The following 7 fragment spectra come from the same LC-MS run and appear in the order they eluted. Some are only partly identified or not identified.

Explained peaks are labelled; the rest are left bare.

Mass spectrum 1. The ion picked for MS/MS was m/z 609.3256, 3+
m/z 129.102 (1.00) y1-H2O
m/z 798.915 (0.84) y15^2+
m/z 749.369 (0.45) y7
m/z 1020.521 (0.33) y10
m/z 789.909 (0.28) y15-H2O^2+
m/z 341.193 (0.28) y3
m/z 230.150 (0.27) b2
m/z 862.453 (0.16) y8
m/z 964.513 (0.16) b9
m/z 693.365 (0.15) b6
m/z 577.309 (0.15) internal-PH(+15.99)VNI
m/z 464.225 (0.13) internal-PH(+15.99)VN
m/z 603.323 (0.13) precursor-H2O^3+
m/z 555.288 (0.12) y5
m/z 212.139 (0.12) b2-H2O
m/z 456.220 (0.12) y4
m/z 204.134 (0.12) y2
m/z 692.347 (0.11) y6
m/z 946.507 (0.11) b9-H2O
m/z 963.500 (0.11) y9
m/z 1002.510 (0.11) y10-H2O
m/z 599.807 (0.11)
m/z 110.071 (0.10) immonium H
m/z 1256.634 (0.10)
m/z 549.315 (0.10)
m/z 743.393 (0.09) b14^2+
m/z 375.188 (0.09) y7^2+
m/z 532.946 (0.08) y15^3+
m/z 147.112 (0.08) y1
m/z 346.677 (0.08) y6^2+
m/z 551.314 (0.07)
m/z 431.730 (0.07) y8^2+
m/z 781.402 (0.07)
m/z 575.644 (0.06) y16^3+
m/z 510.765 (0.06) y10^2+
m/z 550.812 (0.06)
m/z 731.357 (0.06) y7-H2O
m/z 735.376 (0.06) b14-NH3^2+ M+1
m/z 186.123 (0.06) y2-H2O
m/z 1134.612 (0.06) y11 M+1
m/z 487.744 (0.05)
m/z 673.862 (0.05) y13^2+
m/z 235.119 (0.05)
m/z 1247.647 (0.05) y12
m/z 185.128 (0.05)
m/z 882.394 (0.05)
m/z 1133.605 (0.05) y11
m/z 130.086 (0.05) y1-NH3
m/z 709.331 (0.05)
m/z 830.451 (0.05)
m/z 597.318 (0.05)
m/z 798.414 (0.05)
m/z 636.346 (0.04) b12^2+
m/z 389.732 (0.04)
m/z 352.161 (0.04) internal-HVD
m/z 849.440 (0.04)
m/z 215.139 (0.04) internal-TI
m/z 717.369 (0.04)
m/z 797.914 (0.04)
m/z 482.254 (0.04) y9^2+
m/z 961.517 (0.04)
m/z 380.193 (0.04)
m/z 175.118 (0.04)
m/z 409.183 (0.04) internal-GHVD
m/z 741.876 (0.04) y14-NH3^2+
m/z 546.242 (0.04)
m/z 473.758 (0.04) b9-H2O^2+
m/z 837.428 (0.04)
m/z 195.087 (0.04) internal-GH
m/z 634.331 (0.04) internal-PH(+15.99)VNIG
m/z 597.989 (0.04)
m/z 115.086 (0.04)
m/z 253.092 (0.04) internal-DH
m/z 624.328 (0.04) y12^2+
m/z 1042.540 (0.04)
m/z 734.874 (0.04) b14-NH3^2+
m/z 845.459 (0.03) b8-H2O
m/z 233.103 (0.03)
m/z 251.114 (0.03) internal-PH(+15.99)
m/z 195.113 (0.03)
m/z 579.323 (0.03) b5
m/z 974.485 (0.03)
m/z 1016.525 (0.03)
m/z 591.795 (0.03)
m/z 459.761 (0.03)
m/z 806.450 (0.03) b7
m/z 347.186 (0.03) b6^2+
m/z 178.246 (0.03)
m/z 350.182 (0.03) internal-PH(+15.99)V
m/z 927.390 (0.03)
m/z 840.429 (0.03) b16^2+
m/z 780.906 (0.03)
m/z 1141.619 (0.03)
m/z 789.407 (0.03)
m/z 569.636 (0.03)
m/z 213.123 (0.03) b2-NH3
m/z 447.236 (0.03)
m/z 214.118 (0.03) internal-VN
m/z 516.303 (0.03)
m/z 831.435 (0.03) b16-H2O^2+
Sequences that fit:
  TKPH(+15.99)VNIGTIGHVDHGK	0.45
  TKP(+15.99)HVNIGTIGHVDHGK	0.30
The doubt is over which residue is modified.

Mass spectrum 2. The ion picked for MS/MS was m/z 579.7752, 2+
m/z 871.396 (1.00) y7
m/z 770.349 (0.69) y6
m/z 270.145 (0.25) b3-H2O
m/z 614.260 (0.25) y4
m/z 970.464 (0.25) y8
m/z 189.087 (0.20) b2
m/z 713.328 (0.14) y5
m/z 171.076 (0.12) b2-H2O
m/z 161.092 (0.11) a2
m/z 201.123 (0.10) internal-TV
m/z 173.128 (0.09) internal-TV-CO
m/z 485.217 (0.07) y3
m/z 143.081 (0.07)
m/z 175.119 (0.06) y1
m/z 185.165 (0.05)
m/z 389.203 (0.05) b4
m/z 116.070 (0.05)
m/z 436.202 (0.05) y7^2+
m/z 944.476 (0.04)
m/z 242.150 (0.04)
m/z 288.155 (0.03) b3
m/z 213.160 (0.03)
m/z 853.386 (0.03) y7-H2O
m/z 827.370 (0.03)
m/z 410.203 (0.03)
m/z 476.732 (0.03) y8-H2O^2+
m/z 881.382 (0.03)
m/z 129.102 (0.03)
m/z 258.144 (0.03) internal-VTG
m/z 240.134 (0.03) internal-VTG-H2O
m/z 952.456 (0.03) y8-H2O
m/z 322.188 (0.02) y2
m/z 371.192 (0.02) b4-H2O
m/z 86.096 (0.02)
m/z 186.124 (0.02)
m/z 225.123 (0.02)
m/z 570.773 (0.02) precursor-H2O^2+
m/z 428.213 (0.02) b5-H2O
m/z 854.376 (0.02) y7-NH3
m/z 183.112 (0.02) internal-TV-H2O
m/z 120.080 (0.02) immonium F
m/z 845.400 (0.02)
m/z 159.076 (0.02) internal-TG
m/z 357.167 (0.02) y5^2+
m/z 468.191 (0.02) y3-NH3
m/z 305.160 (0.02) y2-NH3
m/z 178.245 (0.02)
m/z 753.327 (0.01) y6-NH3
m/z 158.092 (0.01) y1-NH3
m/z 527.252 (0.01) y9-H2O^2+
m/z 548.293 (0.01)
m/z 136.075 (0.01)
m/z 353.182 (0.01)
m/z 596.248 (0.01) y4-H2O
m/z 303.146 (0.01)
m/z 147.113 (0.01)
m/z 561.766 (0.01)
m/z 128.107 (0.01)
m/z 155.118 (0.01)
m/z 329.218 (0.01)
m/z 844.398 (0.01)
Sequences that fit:
  STVTGVEM(+31.99)FR	0.90
Molecular formula: C48H79N13O18S; Theoretical neutral mass: 1157.5387 Da; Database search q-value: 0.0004

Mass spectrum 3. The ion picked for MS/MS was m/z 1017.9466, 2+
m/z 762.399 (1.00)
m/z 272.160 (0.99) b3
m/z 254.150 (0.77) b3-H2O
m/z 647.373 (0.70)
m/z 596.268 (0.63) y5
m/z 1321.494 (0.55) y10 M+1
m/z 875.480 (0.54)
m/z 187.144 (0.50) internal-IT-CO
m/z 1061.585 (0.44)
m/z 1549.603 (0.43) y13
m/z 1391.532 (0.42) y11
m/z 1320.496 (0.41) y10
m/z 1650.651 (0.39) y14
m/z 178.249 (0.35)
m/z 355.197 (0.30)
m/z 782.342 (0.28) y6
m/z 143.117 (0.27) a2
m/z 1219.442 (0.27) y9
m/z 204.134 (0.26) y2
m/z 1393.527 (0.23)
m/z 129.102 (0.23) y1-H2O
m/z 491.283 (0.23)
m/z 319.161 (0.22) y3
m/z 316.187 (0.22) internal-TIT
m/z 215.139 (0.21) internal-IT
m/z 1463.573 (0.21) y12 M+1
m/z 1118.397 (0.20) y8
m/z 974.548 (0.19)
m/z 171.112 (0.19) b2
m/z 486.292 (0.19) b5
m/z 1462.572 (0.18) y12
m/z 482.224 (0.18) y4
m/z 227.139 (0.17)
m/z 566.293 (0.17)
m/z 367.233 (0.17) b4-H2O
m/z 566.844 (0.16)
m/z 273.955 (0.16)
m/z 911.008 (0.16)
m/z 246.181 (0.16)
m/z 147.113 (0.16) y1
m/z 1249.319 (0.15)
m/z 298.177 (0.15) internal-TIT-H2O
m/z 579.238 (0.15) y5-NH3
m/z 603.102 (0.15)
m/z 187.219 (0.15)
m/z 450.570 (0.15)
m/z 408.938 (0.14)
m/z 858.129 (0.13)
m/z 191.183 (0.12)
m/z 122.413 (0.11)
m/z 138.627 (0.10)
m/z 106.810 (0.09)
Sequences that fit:
  GITITSAATTC(+119.00)NWNYDGK	0.85
Molecular formula: C85H131N23O31S2; Theoretical neutral mass: 2033.8823 Da; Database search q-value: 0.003

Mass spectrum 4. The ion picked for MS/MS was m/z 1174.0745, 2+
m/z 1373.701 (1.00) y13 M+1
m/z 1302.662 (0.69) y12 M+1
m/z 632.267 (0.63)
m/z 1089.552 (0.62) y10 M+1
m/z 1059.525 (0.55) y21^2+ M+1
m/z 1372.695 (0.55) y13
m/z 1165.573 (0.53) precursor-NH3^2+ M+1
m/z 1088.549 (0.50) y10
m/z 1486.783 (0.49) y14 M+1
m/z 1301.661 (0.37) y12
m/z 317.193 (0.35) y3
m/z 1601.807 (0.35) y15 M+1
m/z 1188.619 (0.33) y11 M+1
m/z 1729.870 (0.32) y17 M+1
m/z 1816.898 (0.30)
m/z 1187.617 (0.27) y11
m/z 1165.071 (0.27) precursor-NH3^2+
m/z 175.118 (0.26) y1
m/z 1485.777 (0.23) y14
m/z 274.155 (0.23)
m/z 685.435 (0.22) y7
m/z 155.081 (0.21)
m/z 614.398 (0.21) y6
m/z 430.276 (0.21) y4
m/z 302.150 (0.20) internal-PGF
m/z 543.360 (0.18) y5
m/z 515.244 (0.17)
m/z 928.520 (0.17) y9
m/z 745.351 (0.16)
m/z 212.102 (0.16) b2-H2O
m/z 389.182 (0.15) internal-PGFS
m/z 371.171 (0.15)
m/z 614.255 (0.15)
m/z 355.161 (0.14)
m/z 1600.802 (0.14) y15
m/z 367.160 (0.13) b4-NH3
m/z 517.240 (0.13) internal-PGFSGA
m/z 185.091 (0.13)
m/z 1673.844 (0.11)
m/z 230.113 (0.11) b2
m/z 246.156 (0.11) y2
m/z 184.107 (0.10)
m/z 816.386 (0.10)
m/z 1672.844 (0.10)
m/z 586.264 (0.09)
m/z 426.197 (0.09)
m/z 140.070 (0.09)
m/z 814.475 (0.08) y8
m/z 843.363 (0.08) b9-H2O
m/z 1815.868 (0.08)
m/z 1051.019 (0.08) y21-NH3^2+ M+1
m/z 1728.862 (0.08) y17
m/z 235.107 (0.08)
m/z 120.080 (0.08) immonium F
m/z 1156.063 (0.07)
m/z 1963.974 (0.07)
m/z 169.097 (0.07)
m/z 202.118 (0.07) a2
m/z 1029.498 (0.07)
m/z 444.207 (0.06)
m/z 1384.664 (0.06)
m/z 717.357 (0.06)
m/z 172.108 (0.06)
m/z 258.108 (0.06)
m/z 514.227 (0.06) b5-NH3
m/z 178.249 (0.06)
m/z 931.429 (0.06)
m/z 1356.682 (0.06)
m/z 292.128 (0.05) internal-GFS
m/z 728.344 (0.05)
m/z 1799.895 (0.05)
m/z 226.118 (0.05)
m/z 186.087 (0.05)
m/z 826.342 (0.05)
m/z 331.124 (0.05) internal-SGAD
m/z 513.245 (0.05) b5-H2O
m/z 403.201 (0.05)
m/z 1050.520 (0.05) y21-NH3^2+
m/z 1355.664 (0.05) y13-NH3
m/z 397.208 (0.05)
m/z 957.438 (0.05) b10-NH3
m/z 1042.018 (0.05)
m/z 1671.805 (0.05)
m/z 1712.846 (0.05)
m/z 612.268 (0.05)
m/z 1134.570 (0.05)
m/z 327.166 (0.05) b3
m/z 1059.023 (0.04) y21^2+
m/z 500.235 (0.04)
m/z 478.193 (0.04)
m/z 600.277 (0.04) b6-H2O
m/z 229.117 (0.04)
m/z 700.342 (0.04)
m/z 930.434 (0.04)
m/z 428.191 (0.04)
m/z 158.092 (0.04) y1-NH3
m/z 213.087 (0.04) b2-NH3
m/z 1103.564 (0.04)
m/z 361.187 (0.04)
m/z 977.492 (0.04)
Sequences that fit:
  QTPGFSGADIANVC(+57.02)NEAALIAAR selected as M+1	0.50
  QTPGFSGADIAN(+0.98)VC(+57.02)NEAALIAAR	0.25
The 1 Da shift has two readings: isotope or deamidation.

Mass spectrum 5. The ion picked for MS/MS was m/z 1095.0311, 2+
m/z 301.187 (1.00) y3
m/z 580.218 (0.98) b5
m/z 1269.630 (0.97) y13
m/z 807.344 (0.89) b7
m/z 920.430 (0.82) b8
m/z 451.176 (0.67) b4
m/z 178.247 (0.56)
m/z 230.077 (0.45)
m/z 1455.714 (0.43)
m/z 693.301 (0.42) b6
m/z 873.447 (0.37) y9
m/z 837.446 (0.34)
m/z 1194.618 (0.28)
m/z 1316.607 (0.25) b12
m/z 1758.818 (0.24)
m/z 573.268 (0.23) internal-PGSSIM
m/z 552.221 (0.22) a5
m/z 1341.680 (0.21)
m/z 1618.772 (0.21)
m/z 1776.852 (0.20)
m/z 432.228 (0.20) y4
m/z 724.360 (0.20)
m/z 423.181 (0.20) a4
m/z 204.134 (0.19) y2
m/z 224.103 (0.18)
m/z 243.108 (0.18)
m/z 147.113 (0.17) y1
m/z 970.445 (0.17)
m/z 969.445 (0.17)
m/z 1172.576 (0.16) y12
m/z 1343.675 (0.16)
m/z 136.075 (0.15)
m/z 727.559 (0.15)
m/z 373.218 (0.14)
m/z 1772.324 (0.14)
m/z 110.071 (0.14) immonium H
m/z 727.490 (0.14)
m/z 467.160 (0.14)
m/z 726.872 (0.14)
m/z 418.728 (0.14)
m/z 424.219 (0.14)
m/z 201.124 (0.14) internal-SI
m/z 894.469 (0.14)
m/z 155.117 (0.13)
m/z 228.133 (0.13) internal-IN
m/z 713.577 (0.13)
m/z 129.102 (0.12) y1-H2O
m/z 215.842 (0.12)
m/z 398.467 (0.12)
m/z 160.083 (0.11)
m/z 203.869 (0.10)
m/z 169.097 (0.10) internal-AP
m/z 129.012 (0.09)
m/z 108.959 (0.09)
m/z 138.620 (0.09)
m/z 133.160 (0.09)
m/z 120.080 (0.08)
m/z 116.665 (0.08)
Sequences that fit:
  C(+39.99)GLHEINLPPMAPGSSIMPGK	0.70

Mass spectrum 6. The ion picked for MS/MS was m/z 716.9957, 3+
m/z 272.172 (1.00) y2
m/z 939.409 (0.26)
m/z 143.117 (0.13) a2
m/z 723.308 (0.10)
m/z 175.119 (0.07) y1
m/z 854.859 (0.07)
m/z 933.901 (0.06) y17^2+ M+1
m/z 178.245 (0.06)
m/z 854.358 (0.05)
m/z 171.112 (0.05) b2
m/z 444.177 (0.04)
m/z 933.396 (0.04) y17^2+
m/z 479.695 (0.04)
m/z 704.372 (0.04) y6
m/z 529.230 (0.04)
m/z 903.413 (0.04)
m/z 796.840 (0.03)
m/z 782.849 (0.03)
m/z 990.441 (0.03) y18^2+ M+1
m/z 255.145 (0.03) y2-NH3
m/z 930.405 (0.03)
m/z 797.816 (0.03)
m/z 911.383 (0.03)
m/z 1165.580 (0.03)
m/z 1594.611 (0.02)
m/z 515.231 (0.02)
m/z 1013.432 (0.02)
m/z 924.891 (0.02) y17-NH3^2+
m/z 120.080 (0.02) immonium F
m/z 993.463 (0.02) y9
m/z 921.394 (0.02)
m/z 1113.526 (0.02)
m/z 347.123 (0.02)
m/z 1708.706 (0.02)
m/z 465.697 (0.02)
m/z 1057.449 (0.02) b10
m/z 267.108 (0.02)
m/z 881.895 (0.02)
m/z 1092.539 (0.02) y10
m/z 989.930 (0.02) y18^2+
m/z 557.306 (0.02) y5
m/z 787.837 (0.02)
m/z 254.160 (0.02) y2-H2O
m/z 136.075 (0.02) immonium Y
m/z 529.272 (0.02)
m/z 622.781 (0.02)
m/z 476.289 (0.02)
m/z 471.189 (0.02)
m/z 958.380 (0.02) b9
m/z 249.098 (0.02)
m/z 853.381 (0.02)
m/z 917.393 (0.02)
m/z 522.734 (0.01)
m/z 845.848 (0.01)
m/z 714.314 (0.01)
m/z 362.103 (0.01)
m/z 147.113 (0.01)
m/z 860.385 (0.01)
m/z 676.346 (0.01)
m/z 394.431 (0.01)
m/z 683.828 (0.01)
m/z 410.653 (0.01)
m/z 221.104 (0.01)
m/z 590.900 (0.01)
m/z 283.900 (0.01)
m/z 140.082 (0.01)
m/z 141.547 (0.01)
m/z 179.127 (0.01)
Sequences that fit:
  GILGYTEDAVVSSDFLGDPR with a calcium ion in place of two protons (+37.947 Da); the site is not settled	0.40

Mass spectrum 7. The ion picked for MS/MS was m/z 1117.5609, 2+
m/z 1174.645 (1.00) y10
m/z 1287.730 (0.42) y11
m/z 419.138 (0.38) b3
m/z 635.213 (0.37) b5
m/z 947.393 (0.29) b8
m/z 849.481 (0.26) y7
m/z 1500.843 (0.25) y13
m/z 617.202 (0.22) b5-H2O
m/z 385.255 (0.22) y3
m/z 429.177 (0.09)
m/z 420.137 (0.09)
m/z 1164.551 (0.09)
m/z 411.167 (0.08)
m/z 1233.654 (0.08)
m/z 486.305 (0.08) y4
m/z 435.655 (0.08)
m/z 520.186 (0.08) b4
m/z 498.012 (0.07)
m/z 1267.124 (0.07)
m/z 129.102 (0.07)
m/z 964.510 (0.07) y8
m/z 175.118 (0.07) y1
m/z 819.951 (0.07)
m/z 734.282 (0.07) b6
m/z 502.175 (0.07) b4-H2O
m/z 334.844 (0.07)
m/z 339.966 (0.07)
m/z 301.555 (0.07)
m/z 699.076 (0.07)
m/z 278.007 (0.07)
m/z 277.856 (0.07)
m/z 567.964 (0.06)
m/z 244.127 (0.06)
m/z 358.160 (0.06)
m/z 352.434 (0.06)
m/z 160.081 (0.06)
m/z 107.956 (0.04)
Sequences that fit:
  (-18.01)-EFC(+57.02)TDVNVLPIDSIYTPIR	0.75

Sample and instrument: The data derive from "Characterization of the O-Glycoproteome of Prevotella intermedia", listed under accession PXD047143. Sample source (organism): Prevotella intermedia ATCC 25611 = DSM 20706. The sample: strain: ATCC 25611. Digestion: trypsin. Run on Orbitrap Fusion Lumos.